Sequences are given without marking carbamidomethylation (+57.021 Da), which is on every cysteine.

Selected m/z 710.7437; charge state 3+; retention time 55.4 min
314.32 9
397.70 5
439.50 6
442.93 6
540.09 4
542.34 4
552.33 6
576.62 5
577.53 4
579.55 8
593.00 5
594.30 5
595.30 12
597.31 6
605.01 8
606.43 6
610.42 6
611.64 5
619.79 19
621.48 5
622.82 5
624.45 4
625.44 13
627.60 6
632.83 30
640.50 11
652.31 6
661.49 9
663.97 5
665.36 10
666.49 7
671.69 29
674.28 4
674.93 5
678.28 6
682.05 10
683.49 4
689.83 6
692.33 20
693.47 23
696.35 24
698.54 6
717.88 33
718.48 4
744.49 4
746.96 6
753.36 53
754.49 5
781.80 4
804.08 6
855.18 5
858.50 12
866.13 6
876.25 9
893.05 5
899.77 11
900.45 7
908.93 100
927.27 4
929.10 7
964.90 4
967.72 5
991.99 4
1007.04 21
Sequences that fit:
1. ENRIPEILDLAGIAPITPVV [highly likely]
PTMs: none; Theoretical neutral mass: 2129.2096 Da; Bond coverage: 8 of 19; Source protein: Methylenetetrahydrofolate reductase (yitJ, A0A1F2PCV5); Protein's organism: Acetobacterium wieringae; Measured neutral mass: 2129.209 Da; Specificity: one end was not made by the enzyme; Residues whose order the peaks leave open: E1-P5, E6-A11, P15-I16, P18-V19
Annotation: y3 at 314.32, b5 at 610.42, y6 at 625.44, b11²⁺ at 632.83, b12²⁺ at 661.49, y7 at 696.35, b13²⁺ at 717.88, b14²⁺ at 753.36, b16²⁺ at 858.50, b17²⁺ at 908.93, b19²⁺ at 1007.04

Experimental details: The study covers Acetobacterium wieringae and Anaerotignum neopropionicum DSM 3847. The study asks how a synthetic co-culture of the carboxydotrophic acetogen Acetobacterium wieringae strain JM and the propionigenic Anaerotignum neopropionicum converts carbon monoxide into propionate. Co-cultures grown on CO with acetate were sampled for proteomics at the acetogenic phase (day 4) and at later propionigenic phases (days 11 and 15); gel lanes were cut into slices and measured separately. Digested with trypsin. Fragmentation by CID; spectra measured on LTQ Orbitrap. Expect fragment mass errors of up to 0.5 m/z.